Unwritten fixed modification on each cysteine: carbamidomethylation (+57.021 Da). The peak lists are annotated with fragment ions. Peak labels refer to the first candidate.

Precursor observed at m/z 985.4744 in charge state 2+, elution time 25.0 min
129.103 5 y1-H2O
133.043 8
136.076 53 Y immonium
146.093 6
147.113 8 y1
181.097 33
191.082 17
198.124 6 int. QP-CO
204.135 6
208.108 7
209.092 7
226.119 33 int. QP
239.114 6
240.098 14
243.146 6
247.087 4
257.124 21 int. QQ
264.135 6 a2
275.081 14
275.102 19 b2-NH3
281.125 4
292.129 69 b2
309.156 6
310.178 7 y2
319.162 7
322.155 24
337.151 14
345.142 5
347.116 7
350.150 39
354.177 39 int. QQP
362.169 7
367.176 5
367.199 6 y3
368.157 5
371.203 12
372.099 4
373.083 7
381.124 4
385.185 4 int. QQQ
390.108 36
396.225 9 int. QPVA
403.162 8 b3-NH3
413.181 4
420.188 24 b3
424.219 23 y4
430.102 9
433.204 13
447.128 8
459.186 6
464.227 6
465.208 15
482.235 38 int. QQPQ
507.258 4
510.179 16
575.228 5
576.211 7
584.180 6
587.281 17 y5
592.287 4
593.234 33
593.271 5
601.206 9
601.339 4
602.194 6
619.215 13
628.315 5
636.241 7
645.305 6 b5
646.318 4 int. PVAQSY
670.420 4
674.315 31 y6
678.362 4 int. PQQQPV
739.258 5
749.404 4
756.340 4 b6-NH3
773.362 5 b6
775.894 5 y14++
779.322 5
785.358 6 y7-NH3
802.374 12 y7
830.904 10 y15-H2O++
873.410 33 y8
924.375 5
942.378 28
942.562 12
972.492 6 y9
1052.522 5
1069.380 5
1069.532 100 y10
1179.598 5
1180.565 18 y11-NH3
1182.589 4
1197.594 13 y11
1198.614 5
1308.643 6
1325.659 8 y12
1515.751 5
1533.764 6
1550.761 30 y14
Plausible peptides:
#1 YQQPQQQPVAQSYGGYK | 99%
Formula: C88H128N24O28 | Mass error: +0.6 ppm | Bonds covered: 14 of 16 | Residues the ladder does not order: Y1-Q2, P4-Q5

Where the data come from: Sample origin: Homo sapiens. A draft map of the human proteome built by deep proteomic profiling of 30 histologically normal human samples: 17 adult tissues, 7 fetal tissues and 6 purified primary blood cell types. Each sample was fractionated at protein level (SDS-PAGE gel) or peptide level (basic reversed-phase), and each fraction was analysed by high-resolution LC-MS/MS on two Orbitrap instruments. Fragmentation: HCD.